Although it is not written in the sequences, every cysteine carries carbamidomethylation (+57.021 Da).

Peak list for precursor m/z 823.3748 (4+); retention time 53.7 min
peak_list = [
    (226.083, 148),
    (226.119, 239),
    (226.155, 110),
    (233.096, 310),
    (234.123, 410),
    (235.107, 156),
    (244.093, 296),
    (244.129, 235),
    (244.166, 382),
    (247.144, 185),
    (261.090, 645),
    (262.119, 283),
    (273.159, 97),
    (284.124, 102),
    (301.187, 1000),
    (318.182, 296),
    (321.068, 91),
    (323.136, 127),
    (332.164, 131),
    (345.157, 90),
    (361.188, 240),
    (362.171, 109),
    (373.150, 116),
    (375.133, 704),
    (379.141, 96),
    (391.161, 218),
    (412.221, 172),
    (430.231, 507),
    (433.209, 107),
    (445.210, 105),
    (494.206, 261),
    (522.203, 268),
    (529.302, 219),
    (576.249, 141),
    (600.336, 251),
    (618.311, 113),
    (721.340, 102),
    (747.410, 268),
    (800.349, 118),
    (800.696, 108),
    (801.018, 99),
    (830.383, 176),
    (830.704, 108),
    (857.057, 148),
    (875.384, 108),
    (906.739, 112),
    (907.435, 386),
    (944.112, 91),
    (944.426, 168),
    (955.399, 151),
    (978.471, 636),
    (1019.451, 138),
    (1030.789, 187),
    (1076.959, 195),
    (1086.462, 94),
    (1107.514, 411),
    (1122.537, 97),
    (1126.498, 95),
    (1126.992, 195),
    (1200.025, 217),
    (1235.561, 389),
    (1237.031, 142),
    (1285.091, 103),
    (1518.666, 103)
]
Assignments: 244.166 = y2 +PK, 301.187 = y3 +G, 430.231 = y4 +E, 529.302 = y5 +V, 600.336 = y6 +A, 747.410 = y7 +F, 907.435 = y8 +C, 978.471 = y9 +A, 1107.514 = y10 +E, 618.311 = y11 2+ +K, 875.384 = y16 2+, 955.399 = y17 2+ +C, 1019.451 = y18 2+ +K, 1076.959 = y19 2+ +D, 1126.498 = y20 2+ +V, 1200.025 = y21 2+ +F, 800.349 = y21 3+, 1235.561 = y22 2+ +A, 1285.091 = y23 2+ +V, 857.057 = y23 3+, 1030.789 = y27 3+, 332.164 = b3 +TVM, 226.155 = y2-H2O, 412.221 = y4-H2O, 226.083 = int EN-H2O, 226.119 = int D[Dehydrated]K, 233.096 = int ME-CO, 234.123 = int NF-CO, 244.093 = int EN, 244.129 = int DK, 247.144 = int FV, 261.090 = int ME, 262.119 = int NF, 284.124 = int EGP, 318.182 = int FVA, 321.068 = int CC, 361.188 = int NFV, 362.171 = int FVD, 373.150 = int ENF-H2O, 375.133 = int MEN, 379.141 = int ACF, 391.161 = int ENF, 433.209 = int AFVD, 522.203 = int MENF, 1126.992 = y20 2+ isotope
Best match: TVMENFVAFVDKCCAADD[Dehydrated]KEACFAVEGPK (prob. 45%); else TVMENFVAFVDKCCAAD[Dehydrated]DKEACFAVEGPK (prob. 45%); else another sequence or form (prob. 10%)
The site of the modification is ambiguous.
Species: Bos taurus

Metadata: The sample under study is from Bos taurus. Experimental condition: material: commercial serum albumin preparation; commercial source: Merck-Sigma; extract: reduced, carbamidomethylated, trypsin digest. Proteolysis was carried out with trypsin. MS instrument: Q Exactive | fragmentation: HCD.